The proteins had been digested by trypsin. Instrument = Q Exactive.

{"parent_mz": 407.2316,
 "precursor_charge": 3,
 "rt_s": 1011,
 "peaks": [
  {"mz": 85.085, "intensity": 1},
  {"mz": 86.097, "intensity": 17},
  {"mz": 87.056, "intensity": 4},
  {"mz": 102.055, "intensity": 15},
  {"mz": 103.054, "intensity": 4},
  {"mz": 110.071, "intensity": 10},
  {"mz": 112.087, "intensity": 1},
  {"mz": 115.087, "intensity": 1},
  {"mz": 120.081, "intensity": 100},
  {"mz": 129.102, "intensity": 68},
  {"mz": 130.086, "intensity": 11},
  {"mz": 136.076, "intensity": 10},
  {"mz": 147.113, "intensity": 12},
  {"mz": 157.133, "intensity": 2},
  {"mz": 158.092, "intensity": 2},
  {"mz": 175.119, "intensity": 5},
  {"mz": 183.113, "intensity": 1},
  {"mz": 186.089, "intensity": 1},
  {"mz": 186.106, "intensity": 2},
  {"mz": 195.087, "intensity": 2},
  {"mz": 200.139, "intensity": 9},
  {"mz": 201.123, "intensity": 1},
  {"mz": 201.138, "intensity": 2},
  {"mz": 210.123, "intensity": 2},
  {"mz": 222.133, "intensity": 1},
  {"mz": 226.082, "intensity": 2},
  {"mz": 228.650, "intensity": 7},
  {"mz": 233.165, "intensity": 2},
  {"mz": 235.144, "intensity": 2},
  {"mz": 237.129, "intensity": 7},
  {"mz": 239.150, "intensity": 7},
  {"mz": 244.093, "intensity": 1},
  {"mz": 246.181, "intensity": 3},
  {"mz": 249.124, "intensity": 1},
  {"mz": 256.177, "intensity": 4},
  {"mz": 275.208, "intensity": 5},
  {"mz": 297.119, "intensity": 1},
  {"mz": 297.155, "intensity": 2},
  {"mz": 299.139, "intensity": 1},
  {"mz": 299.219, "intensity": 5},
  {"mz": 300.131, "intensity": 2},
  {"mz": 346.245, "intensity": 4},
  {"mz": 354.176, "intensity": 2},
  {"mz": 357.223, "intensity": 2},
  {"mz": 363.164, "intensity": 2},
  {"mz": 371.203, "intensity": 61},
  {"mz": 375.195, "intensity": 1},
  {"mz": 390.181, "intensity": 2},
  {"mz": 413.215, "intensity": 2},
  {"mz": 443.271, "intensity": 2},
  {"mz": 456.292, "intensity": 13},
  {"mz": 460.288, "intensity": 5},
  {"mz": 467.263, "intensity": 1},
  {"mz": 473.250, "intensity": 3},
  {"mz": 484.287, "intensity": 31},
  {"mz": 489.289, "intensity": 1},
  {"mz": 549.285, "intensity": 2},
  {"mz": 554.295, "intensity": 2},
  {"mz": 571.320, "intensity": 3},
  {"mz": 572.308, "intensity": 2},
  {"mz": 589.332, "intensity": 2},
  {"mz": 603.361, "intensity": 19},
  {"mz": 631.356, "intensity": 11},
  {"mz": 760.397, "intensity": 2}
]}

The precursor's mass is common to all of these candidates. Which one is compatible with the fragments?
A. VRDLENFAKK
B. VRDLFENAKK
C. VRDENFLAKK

Choice B (VRDLFENAKK). Matched b and y ion counts: 8 for A, 11 for B and 7 for C.

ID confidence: secure
Fragment annotation: 147.11: y1 +K, 275.21: y2 +K, 346.25: y3 +A, 460.29: y4 +N, 589.33: y5 +E, 256.18: b2 +VR, 371.20: b3 +D, 186.11: b3^2, 484.29: b4 +L, 631.36: b5 +F, 760.40: b6 +E, 129.10: y1-H2O, 130.09: y1-NH3, 222.13: y4-NH3^2, 571.32: y5-H2O, 572.31: y5-NH3, 239.15: b2-NH3, 120.08: b2-NH3^2, 354.18: b3-NH3, 467.26: b4-NH3, 456.29: a4, 603.36: a5, 158.09: NA-CO internal, 186.09: NA internal, 200.14: AK internal, 226.08: EN-H2O internal, 244.09: EN internal, 86.10: L/I immonium, 87.06: N immonium, 102.06: E immonium, 112.09: R-NH3 immonium